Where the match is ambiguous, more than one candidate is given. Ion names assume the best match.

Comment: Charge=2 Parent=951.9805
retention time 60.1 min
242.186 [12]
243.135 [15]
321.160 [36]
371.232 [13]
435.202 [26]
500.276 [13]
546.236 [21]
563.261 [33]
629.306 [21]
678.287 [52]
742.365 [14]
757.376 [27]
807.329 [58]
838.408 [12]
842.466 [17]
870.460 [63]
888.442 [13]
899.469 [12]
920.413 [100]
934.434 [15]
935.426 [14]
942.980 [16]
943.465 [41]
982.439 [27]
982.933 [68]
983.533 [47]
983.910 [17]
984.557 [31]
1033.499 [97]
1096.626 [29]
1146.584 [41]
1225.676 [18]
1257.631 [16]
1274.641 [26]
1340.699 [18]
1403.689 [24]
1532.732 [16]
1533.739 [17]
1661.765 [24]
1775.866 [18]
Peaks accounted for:
mz,ion
321.160,y2
435.202,y3
563.261,y4
678.287,y5
807.329,y6
920.413,y7
1033.499,y8
1146.584,y9
1274.641,y10
1403.689,y11
1532.732,y12
1661.765,y13
242.186,b2
371.232,b3
500.276,b4
629.306,b5
757.376,b6
870.460,b7
983.533,b8
1096.626,b9
1225.676,b10
1340.699,b11
546.236,y4-17
1257.631,y10-17
842.466,a7
942.980,precursor-18^2+
943.465,precursor-17^2+
243.135,internal-LE
1533.739,y12 13C
Ranked matches:
#1 KLEEEQIILEDQNC(pam)K (75%)
#2 other (25%)
Neutral mass: 1901.946 Da

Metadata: Sample: Homo sapiens. Conditions of this sample: material: anti-Flag immunoprecipitate from whole-cell lysate; extract: Flag affinity pull-down, SDS-PAGE gel bands. Enzyme: trypsin. Fragment spectra were generated by HCD and measured on Q Exactive HF.